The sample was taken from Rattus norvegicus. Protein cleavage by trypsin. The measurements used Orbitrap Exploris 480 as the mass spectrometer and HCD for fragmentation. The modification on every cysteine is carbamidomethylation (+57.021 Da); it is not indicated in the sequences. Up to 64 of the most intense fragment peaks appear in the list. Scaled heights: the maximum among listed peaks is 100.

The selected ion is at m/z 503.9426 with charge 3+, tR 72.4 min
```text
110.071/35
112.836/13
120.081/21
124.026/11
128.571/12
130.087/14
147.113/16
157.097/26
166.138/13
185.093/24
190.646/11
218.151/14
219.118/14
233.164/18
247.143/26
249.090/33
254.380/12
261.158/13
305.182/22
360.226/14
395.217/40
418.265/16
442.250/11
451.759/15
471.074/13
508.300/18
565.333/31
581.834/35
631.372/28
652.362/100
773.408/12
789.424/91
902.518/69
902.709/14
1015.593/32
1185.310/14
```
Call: TM(ox)VFIIHSFLSAK (confidence 99%)
Calculated mass: 1508.8061 Da
Explained intensity: 81%
Species: Rattus norvegicus
Neutral mass: 1508.806 Da
Marked peaks: 110.07 (imm H), 120.08 (imm F), 130.09 (y1-NH3), 147.11 (y1), 185.09 (b2-CH4SO), 218.15 (y2), 233.16 (int. FI-CO), 247.14 (int. VF), 249.09 (b2), 261.16 (int. FI), 305.18 (y3), 360.23 (int. VFI), 395.22 (y7 2+), 418.27 (y4), 451.76 (y8 2+), 508.30 (y9 2+), 565.33 (y5), 581.83 (y10 2+), 631.37 (y11 2+), 652.36 (y6), 789.42 (y7), 902.52 (y8), 1015.59 (y9)